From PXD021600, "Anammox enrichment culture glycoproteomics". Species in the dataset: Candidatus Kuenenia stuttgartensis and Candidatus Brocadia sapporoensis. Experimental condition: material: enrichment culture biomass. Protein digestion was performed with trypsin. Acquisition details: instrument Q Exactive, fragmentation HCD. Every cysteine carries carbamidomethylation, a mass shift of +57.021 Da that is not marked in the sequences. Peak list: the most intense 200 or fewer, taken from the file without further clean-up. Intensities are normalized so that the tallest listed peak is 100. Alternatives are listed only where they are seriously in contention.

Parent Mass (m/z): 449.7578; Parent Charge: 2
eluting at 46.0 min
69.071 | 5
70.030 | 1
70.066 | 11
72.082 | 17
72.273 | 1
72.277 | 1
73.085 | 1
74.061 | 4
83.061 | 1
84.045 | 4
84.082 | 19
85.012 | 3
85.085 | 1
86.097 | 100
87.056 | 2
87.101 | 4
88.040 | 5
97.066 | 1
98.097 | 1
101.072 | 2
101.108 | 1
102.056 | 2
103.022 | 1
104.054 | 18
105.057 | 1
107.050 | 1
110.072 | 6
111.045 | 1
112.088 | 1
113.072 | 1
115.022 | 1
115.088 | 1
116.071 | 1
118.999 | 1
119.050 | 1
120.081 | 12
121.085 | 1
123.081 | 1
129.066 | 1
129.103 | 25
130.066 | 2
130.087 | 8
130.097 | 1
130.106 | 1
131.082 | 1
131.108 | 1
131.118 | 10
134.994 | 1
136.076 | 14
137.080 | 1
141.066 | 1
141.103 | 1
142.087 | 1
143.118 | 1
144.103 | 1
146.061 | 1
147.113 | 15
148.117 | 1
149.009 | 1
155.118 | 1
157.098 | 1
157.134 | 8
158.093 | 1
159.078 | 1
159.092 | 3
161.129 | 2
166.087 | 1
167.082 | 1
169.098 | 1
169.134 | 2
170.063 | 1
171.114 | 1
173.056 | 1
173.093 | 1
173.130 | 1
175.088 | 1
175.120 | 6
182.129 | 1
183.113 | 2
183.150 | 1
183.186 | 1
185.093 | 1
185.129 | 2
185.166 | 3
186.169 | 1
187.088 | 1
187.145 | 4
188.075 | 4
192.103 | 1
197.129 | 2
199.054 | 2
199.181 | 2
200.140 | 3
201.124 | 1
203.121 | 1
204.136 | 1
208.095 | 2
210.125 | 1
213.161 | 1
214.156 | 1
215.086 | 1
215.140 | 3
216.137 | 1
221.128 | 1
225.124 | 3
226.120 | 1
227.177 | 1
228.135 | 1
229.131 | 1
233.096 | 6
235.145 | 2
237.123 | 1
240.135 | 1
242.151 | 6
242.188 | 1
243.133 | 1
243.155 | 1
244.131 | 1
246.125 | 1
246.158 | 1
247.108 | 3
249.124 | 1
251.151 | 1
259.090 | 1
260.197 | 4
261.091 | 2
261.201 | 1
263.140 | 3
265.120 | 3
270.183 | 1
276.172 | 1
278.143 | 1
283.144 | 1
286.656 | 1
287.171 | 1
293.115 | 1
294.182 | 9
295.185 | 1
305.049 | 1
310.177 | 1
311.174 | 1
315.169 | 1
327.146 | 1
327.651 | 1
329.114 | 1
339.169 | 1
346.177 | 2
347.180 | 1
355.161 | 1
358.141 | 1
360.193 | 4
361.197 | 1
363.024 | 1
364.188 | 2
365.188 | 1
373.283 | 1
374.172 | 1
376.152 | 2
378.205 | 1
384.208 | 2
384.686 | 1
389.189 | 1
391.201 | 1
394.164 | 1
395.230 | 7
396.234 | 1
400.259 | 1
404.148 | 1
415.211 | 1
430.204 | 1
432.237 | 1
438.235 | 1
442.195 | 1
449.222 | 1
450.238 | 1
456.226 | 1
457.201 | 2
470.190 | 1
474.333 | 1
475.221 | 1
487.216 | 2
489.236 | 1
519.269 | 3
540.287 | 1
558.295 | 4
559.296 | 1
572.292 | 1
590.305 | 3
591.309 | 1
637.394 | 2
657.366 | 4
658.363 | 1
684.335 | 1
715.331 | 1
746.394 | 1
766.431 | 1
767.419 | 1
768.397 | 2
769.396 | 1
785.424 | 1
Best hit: IQVYTFK, 0.99
Formula: C44H67N9O11
Calculated mass: 897.4960 Da
Error: +5.6 ppm
Intensity explained: 58%
Species: Kuenenia stuttgartiensis
Precursor neutral mass: 897.501 Da
Explained peaks: 72.082 -> imm V; 73.085 -> imm V iso1; 74.061 -> imm T; 84.045 -> imm Q-NH3; 84.082 -> imm K-NH3; 85.085 -> imm K-NH3 iso1; 86.097 -> imm L/I; 87.101 -> imm L/I iso1; 101.072 -> imm Q; 101.108 -> imm K; 120.081 -> imm F; 121.085 -> imm F iso1; 129.103 -> y1-H2O; 130.087 -> y1-NH3; 136.076 -> imm Y; 137.080 -> imm Y iso1; 147.113 -> y1; 148.117 -> y1 iso1; 200.140 -> int. QV-CO; 214.156 -> a2; 221.128 -> int. TF-CO; 225.124 -> b2-NH3; 228.135 -> int. QV; 235.145 -> int. VY-CO; 237.123 -> int. YT-CO; 242.151 -> b2; 243.155 -> b2 iso1; 247.108 -> int. YT-H2O; 249.124 -> int. TF; 263.140 -> int. VY; 265.120 -> int. YT; 276.172 -> y2-H2O; 294.182 -> y2; 295.185 -> y2 iso1; 346.177 -> int. VYT-H2O; 347.180 -> int. VYT-H2O iso1; 364.188 -> int. VYT; 365.188 -> int. VYT iso1; 378.205 -> y3-NH3; 384.208 -> y6-H2O++; 391.201 -> int. QVY; 395.230 -> y3; 396.234 -> y3 iso1; 540.287 -> y4-H2O; 558.295 -> y4; 559.296 -> y4 iso1; 657.366 -> y5; 658.363 -> y5 iso1; 767.419 -> y6-H2O; 768.397 -> y6-NH3; 769.396 -> y6-NH3 iso1; 785.424 -> y6